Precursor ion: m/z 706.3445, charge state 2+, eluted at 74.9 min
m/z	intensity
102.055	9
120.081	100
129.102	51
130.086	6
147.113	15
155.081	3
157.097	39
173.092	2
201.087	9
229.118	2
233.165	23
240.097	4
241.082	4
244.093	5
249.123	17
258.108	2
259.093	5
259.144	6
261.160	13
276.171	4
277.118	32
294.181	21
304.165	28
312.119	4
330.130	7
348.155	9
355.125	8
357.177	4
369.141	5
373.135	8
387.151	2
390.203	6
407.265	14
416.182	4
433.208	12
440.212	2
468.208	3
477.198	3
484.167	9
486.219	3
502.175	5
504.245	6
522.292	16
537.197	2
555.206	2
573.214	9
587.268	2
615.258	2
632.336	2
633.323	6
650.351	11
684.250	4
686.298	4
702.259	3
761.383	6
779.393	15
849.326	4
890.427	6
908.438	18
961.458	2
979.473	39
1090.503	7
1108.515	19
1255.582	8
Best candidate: (carb)-LFEAEEQDLFK, 99%
PTMs: carbamylation on the N-terminus; Calculated monoisotopic mass: 1410.6667 Da; Intensity explained: 92%; Backbone bonds with an ion: 10 of 10; Source protein: EH domain-containing protein 1 (EHD1, Q9H4M9); Location: 270-280; Order not fixed by the main ion series: none
Annotation: {"imm E": 102.055, "imm F": 120.081, "a1": 129.102, "y1-NH3": 130.086, "y1": 147.113, "b1": 157.097, "int EA-CO": 173.092, "int EA": 201.087, "int DL": 229.118, "int LF-CO": 233.165, "int EQ-H2O": 240.097, "int EE-H2O": 241.082, "int QD": 244.093, "int FE-CO": 249.123, "int EQ": 258.108, "int EE": 259.093, "int LF": 261.160, "a2": 276.171, "int FE": 277.118, "y2": 294.181, "b2": 304.165, "int EAE-H2O": 312.119, "int EAE": 330.130, "int FEA": 348.155, "int EQD-H2O": 355.125, "int QDL": 357.177, "int EEQ-H2O": 369.141, "int EQD": 373.135, "int EEQ": 387.151, "y6^2": 390.203, "y3": 407.265, "b3": 433.208, "int FEAE": 477.198, "int EQDL": 486.219, "int EEQD": 502.175, "b4": 504.245, "y4": 522.292, "y5-H2O": 632.336, "y5-NH3": 633.323, "y5": 650.351, "y6-H2O": 761.383, "y6": 779.393, "y7-H2O": 890.427, "y7": 908.438, "y8-H2O": 961.458, "y8": 979.473, "y9-H2O": 1090.503, "y9": 1108.515, "y10": 1255.582}

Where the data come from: Organism: Homo sapiens. Sample details: clinical group: histologically normal; time: adult; material: lung; extract: basic reversed-phase peptide fractionation; method: basic reversed-phase fractionation, LTQ Orbitrap Velos; fraction: 06. Protease for the digest: trypsin. Fragmentation = HCD.